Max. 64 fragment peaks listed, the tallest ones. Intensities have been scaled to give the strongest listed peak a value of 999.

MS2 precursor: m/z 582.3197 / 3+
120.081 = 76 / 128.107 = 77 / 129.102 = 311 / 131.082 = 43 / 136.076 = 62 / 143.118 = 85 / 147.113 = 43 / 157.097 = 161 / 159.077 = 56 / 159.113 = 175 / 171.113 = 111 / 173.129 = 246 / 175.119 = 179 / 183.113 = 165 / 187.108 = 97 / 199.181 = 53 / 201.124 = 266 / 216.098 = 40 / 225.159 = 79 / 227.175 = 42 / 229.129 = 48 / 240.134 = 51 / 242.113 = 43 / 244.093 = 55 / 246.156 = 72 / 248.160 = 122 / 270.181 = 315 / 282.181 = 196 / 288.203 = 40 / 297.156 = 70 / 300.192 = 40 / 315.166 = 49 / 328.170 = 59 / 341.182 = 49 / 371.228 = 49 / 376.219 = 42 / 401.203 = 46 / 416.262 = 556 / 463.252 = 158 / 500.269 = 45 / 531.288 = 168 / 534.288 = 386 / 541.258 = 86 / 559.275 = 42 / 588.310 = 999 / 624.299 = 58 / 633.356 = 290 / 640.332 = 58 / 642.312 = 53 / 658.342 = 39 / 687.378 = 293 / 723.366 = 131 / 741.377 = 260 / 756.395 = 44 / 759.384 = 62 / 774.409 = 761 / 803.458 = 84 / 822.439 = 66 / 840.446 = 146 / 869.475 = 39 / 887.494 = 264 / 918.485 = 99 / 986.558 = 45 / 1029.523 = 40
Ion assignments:
- int TG-CO, 131.082
- int VA-CO, 143.118
- int TG, 159.077
- int SV-CO, 159.113
- int VA, 171.113
- a2, 173.129
- y1, 175.119
- b2-H2O, 183.113
- int SV, 187.108
- b2, 201.124
- y2-NH3, 229.129
- y2, 246.156
- b3-H2O, 282.181
- b3, 300.192
- b4, 371.228
- int TVAE, 401.203
- y4, 416.262
- b5, 500.269
- y5, 531.288
- y6, 588.310
- b7-H2O, 640.332
- b7, 658.342
- y7, 687.378
- b8-H2O, 741.377
- y8-H2O, 756.395
- b8, 759.384
- y8, 774.409
- b9-H2O, 840.446
- y9-H2O, 869.475
- y9, 887.494
- y10, 986.558
Shortlist:
- VTVAETGTVLSVGDGIAR, 99%
Modified residues: none | Monoisotopic mass: 1743.9367 Da | Mass error: +0.3 ppm | Cleavages seen: 14 of 17 | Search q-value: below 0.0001
Probably mixed in: GVLLGVSAQDGLVASQTK (3+, m/z 581.66): y1 147.113, b2 157.097, y2 248.160, b3 270.181, y3 376.219, y4 463.252, y5 534.288, y6 633.356, y8 803.458, y9 918.485

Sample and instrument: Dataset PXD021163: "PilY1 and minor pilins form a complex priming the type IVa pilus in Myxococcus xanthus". The origin of the sample is Myxococcus xanthus DK 1622. Experimental condition: strain: DK1622 derivative. Digestion enzyme: trypsin. Data acquired on Q Exactive.